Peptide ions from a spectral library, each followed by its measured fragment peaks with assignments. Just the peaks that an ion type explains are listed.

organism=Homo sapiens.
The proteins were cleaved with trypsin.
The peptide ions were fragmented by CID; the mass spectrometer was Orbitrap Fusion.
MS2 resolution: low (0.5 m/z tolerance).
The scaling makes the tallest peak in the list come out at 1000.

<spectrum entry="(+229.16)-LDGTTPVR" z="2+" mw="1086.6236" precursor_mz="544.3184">
<mz_values>175.14 315.29 343.27 354.25 458.51 472.34 616.28 630.27 631.31 699.41 717.31 745.53 913.48</mz_values>
<intensity_values>162 114 273 220 890 192 174 1000 165 250 475 317 455</intensity_values>
<ion>"y1+" "a1+" "b1+" "y3-NH3+" "b2+" "y4+" "b4+" "y6+" "y6+ 13C" "b5-H2O+" "b5+" "y7+" "b7+"</ion>
</spectrum>
Chance of being right: 95%

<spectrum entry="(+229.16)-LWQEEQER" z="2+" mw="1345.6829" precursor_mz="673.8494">
<mz_values>315.36 343.14 432.26 501.30 529.36 543.29 561.25 629.48 657.45 658.63 665.09 786.55 915.33 916.37 1004.45 1043.48</mz_values>
<intensity_values>106 248 245 50 174 68 307 100 557 115 1000 554 343 79 842 228</intensity_values>
<ion>"a1+" "b1+" "y3+" "a2+" "b2+" "y4-H2O+" "y4+" "a3+" "b3+" "b3+ 13C" "parent-H2O++" "b4+" "b5+" "b5+ 13C" "y7+" "b6+"</ion>
</spectrum>
Chance of being right: 99%

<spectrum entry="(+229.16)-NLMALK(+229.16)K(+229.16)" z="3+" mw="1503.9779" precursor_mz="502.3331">
<mz_values>344.17 376.31 423.84 457.29 459.40 524.94 565.41 581.56 659.28</mz_values>
<intensity_values>432 432 404 389 587 771 419 1000 180</intensity_values>
<ion>"b1+" "y1+" "y3++" "b2+" "y4++" "y5++" "b6++" "y6++" "b4+"</ion>
</spectrum>
Chance of being right: 99%

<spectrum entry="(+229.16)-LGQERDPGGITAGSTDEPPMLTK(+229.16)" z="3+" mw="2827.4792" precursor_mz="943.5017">
<mz_values>376.18 458.32 464.91 477.30 590.24 677.25 721.17 784.77 818.26 819.33 893.16 910.39 911.38 912.39 915.40 916.45 928.33 929.27 957.65 1005.86 1044.27 1227.13 1260.45 1261.36 1404.60 1784.89</mz_values>
<intensity_values>39 140 190 76 39 34 41 31 159 43 1000 35 155 44 414 307 147 109 140 62 142 34 36 30 30 28</intensity_values>
<ion>"y1+" "y6++" "b6++" "y2+" "y3+" "b11++" "y4+" "b14++" "y5+" "y5+ 13C" "b16++" "b6-H2O+" "b6-NH3+" "b6-NH3+ 13C" "y6+" "y6+ 13C" "b6+" "b6+ 13C" "b17++" "b18++" "y7+" "b22++" "y9+" "y9+ 13C" "y11+" "b16+"</ion>
</spectrum>
Chance of being right: 99%